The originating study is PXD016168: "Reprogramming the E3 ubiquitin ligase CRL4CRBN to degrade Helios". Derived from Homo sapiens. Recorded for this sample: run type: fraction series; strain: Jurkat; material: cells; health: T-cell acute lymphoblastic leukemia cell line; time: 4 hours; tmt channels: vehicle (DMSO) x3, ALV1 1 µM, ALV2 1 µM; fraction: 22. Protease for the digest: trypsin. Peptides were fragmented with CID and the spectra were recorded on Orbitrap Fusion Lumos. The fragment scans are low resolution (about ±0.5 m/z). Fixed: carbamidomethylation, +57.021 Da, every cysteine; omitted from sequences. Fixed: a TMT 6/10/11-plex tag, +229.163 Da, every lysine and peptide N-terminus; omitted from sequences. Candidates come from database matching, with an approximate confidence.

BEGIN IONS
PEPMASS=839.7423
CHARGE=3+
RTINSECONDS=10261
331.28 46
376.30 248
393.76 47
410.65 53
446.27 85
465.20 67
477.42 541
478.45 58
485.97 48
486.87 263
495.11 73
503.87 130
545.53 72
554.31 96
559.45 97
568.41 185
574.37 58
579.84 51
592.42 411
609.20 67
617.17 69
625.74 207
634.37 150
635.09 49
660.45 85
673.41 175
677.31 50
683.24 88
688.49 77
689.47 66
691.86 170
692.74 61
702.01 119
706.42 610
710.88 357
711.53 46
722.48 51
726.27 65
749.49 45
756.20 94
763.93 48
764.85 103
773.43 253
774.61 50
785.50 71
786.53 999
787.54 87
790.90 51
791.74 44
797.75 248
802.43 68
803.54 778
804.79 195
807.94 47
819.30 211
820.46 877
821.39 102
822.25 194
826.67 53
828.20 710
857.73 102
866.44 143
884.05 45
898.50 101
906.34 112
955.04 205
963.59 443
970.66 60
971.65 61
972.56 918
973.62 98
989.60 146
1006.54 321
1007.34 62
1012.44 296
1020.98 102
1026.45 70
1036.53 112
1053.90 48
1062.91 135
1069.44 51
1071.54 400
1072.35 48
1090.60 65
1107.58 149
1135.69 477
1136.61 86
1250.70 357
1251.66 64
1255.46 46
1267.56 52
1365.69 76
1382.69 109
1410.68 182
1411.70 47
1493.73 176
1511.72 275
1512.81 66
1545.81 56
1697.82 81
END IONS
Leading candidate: ESLNLWYDCTWNNDTK (confidence 99%)
Molecular formula: C106[13C]8H167N25[15N]2O35S
Precursor error: +0.1 ppm
Bond coverage: 14 of 15
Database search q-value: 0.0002
Protein: Epithelial membrane protein 3 (EMP3, P54852)
Position in protein: 35-50
Measured neutral mass: 2516.205 Da
Order not fixed by the main ion series: E1-S2
Ion assignments: 331.28 = a1, 376.30 = y1, 446.27 = b2, 477.42 = y2, 478.45 = y2 iso1, 486.87 = b6 2+, 503.87 = y6 2+, 554.31 = y7 2+, 559.45 = b3, 568.41 = b7 2+, 574.37 = y3-H2O, 592.42 = y3, 634.37 = y8 2+, 673.41 = b4, 688.49 = y4-H2O, 691.86 = y9 2+, 706.42 = y4, 756.20 = b10 2+, 773.43 = y10 2+, 786.53 = b5, 787.54 = b5 iso1, 802.43 = y5-H2O, 820.46 = y5, 821.39 = y5 iso1, 866.44 = y11 2+, 906.34 = b12 2+, 963.59 = b13 2+, 972.56 = b6, 973.62 = b6 iso1, 989.60 = y6-NH3, 1006.54 = y6, 1007.34 = y6 iso1, 1020.98 = b14 2+, 1036.53 = y14 2+, 1071.54 = b15 2+, 1090.60 = y7-NH3, 1107.58 = y7, 1135.69 = b7, 1136.61 = b7 iso1, 1250.70 = b8, 1251.66 = b8 iso1, 1267.56 = y8, 1382.69 = y9, 1410.68 = b9, 1411.70 = b9 iso1, 1493.73 = b10-H2O, 1511.72 = b10, 1512.81 = b10 iso1, 1545.81 = y10, 1697.82 = b11